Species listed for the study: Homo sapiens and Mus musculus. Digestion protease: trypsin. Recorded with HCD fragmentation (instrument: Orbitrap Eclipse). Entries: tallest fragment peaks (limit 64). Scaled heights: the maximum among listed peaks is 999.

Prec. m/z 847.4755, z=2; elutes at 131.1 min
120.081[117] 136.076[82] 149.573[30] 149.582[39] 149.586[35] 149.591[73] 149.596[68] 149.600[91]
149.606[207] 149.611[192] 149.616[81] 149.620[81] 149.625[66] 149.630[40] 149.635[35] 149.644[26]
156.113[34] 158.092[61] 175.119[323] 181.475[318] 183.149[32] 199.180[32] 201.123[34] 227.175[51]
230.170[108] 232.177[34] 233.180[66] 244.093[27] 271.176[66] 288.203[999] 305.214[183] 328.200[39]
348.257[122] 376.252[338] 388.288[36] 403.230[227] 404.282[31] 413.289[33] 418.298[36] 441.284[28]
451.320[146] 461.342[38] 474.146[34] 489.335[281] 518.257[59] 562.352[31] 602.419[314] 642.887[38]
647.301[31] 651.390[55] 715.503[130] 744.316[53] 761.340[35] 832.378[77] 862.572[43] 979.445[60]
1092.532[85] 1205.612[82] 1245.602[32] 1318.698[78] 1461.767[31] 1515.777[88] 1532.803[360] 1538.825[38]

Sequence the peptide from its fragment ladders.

Charge 2+ and m/z 847.4755 put the neutral mass of the precursor at 1692.936 Da.

Take water plus a proton (19.018) as the start and read the y series from the C-terminus:
y1 175.119: +156.101 = R
y2 288.203: +113.084 = L/I
y3 403.230: +115.027 = D
y4 518.257: +115.027 = D
y5 647.301: +129.044 = E
y6 761.340: +114.039 = N
y7 832.378: +71.038 = A
y8 979.445: +147.067 = F
y9 1092.532: +113.087 = L/I
y10 1205.612: +113.080 = L/I
y11 1318.698: +113.086 = L/I
End of the y ladder to MH+: 375.25 = A with the terminal +304.21

b series | from N-terminus | start H+ (1.007):
b1 376.252: +375.245 = A with the terminal +304.21
b2 489.335: +113.083 = L/I
b3 602.419: +113.084 = L/I
b4 715.503: +113.084 = L/I
b5 862.572: +147.069 = F

Match = [TMTpro]-AIIIFANEDDIR, mass (calc.) = 1692.937 Da. Caveat: nothing in these steps tells L from I.

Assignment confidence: almost certain, 99%
Explained peaks: {"y2": 288.203, "b1": 376.252, "y1": 175.119, "b3": 602.419, "b2": 489.335, "y3": 403.230, "intact tag": 305.214, "b4": 715.503, "a1": 348.257, "imm F": 120.081, "y9": 1092.532, "y10": 1205.612, "y11": 1318.698, "y7": 832.378, "y2-17": 271.176, "y1-17": 158.092, "y8": 979.445, "y4": 518.257, "y6-17": 744.316, "internal-II": 227.175, "b5": 862.572, "a2": 461.342, "y6": 761.340, "internal-NEDD": 474.146, "internal-II-28": 199.180, "y5": 647.301, "internal-NE": 244.093}